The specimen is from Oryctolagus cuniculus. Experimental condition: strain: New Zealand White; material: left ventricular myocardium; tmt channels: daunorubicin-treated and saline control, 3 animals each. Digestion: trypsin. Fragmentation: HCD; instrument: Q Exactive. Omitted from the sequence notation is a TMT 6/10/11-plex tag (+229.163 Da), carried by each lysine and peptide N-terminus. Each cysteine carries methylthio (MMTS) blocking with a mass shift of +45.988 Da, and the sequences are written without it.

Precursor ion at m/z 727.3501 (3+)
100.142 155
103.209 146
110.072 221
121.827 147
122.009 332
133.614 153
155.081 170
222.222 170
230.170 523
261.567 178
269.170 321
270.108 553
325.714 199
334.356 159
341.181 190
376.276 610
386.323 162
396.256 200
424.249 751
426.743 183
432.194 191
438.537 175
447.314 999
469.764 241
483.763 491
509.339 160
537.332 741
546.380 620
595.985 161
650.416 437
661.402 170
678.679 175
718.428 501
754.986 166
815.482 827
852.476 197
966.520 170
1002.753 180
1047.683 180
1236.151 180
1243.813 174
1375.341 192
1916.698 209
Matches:
* GHIISDGGCTCPGDVAK - secure, 99%
Mods: only the fixed ones
Elemental formula: C84[13C]8H152N22[15N]2O28S4
Precursor error: -0.7 ppm
Intensity explained: 69%
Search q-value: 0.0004
Protein: GMP reductase (GMPR, G1TEA5)
Location: 214-230
Measured neutral mass: 2179.028 Da
Order taken from the database: G1-H2, S5-D6, C9-C11
Identified fragments:
ion	m/z
y1	376.28
y2	447.31
y3	546.38
y4	661.40
y5	718.43
y6	815.48
b2	424.25
b3	537.33
b3 2+	269.17
b4	650.42
b4 2+	325.71
b6	852.48
b6 2+	426.74
b8	966.52
b8 2+	483.76
a2	396.26
a3	509.34
internal PG	155.08
internal PGD	270.11
H immonium	110.07
cleaved tag	230.17